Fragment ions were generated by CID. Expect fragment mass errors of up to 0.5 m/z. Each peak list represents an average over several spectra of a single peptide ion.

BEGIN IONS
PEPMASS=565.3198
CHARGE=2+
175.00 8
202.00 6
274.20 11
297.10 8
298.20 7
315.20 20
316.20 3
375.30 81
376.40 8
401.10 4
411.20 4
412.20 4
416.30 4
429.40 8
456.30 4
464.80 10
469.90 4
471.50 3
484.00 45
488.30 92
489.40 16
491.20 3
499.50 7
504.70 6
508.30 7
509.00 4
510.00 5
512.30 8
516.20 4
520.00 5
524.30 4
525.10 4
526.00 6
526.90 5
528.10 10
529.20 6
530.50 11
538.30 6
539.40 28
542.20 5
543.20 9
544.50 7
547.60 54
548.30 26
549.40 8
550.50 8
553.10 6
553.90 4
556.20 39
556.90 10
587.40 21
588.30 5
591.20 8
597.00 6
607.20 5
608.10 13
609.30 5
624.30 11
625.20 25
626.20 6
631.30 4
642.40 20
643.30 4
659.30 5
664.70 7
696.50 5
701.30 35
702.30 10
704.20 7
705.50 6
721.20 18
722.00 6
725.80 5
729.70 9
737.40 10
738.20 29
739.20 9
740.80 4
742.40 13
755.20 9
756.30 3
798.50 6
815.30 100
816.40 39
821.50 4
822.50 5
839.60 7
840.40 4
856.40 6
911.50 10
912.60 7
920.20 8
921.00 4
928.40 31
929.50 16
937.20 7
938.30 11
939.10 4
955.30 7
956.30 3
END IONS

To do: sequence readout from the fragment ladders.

Neutral mass 1128.625 Da (precursor m/z 565.3198, 2+).

The y series goes from the C-terminus, and its starting value is water plus a proton (19.018):
y1 175.00: +155.98 = R
y2 274.20: +99.20 = V
y3 375.30: +101.10 = T
y4 488.30: +113.00 = L/I
y5 587.40: +99.10 = V
y6 701.30: +113.90 = N
y7 815.30: +114.00 = N
y8 928.40: +113.10 = L/I
MH+ minus the last y ion: 201.23 = a mass that would fit N + S

The b series is read from the N-terminus and starts from a proton (1.007):
b2 202.00: +200.99 = a mass that would fit N + S
b3 315.20: +113.20 = L/I
b5 543.20: +228.00 = a mass that would fit D + L/I, or E + V, or M + P, or N + N
b6 642.40: +99.20 = V
b8 856.40: +214.00 = a mass that would fit D + V, or L/I + T
What remains between the final b ion and the whole peptide (MH+, less water)? 255.22 = a mass that would fit R + V

Putting the steps together: <200.99>LNNVLTVR. This is not a full sequence. Leu and Ile weigh the same, so both are written L.

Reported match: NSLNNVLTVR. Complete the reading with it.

NS weighs 201.075, for the gap of 200.99.
Whole peptide: calculated 1128.625 Da, measured 1128.625.

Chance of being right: 0.99
Annotation: 175.00 = y1 | 274.20 = y2 | 375.30 = y3 | 488.30 = y4 | 587.40 = y5 | 701.30 = y6 | 815.30 = y7 | 928.40 = y8 | 464.80 = y8++ | 202.00 = b2 | 315.20 = b3 | 543.20 = b5 | 642.40 = b6 | 856.40 = b8 | 798.50 = y7-NH3 | 911.50 = y8-NH3 | 297.10 = b3-H2O | 411.20 = b4-H2O | 624.30 = b6-H2O | 625.20 = b6-NH3 | 737.40 = b7-H2O | 556.20 = prec-H2O++ | 376.40 = y3 isotope | 489.40 = y4 isotope | 588.30 = y5 isotope | 626.20 = b6-NH3 isotope | 643.30 = b6 isotope | 702.30 = y6 isotope | 816.40 = y7 isotope | 912.60 = y8-NH3 isotope | 929.50 = y8 isotope